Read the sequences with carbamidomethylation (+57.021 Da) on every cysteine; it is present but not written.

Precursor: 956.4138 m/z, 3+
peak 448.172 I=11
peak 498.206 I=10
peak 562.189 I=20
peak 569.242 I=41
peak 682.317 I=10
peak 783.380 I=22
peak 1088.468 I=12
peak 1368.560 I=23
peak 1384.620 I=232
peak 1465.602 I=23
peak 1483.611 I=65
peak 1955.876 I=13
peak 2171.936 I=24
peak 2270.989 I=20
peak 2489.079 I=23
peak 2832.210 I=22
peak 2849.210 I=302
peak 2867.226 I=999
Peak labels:
ion	m/z
precursor+	2867.226
y12+	1384.620
b13+	1483.611
y4+	569.242
y19+	2171.936
y22+	2489.079
b13-H2O+	1465.602
y6+	783.380
y20+	2270.989
b4-H2O+	448.172
y3+	498.206
y5+	682.317
Candidate: QSYSMVDDTHYGVPFDNGATIACYR
Reliability: 0.90
Monoisotopic mass: 2866.2327 Da; Share of listed intensity explained: 79%; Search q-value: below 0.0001

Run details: Digest: trypsin.